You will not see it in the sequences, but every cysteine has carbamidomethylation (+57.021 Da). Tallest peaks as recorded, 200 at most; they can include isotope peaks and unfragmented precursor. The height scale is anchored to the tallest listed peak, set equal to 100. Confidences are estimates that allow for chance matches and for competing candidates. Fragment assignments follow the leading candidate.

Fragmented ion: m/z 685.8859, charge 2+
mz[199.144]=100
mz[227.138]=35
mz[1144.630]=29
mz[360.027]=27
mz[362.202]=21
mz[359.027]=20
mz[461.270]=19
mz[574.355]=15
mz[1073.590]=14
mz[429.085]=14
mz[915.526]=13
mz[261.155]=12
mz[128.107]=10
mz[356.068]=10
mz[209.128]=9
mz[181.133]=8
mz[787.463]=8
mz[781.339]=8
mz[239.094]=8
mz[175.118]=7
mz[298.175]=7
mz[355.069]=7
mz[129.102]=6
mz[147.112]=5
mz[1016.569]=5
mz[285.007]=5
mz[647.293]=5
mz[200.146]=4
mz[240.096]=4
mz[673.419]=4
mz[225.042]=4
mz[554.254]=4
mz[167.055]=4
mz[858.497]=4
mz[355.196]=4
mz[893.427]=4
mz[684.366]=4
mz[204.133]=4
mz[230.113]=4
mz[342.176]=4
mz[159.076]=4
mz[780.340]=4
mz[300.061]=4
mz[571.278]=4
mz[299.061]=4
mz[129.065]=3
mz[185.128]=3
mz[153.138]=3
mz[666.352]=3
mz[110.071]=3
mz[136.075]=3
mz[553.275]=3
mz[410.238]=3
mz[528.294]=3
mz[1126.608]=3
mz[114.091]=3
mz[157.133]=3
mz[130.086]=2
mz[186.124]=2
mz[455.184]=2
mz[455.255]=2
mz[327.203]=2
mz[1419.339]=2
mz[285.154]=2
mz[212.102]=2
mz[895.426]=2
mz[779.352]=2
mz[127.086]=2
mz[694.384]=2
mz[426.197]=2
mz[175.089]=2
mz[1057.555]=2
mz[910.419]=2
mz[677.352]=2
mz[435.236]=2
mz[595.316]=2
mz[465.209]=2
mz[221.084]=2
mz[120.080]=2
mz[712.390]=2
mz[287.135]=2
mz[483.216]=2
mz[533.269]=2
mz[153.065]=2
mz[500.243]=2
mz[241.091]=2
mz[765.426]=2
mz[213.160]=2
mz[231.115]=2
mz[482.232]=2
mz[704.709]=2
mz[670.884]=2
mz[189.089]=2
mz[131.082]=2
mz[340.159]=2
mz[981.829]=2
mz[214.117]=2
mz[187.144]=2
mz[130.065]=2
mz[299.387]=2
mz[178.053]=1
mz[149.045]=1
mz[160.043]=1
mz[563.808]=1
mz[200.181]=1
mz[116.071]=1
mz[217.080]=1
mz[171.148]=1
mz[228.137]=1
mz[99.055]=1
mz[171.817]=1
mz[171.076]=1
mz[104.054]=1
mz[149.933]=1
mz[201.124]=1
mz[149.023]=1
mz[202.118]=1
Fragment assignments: int AG (129.065) | y1-H2O (129.102) | y1-NH3 (130.086) | int GT-CO (131.082) | y1 (147.112) | int IA-CO (157.133) | int GT (159.076) | int IA (185.128) | y2-H2O (186.124) | a2 (199.144) | a2 isotope (200.146) | int VT (201.124) | y2 (204.133) | b2-H2O (209.128) | int AGT-H2O (212.102) | int VI (213.160) | int NV (214.117) | b2 (227.138) | int AGT (230.113) | y3 (261.155) | int ANV (285.154) | int AGTG (287.135) | b3 (298.175) | a4 (327.203) | int GANV (342.176) | b4 (355.196) | y4 (362.202) | y5 (461.270) | y12-H2O++ (528.294) | y13-H2O++ (563.808) | y6 (574.355) | y7 (673.419) | y8 (787.463) | y9 (858.497) | y10 (915.526) | y11 (1016.569) | y12 (1073.590) | y13-H2O (1126.608) | y13 (1144.630)
Candidate: (+42.01)-AIAGTGANVIVTGGK
Chance of being right: 0.80

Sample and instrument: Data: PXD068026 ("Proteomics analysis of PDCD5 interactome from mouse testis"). The analysed material came from Mus musculus. Sample conditions: material: testis; genotype: wild type; extract: PDCD5 immunoprecipitate. The digest was prepared with trypsin. Acquisition was done on Q Exactive Plus. Multiply charged fragments may be listed at their singly charged m/z, since the data were charge-deconvoluted.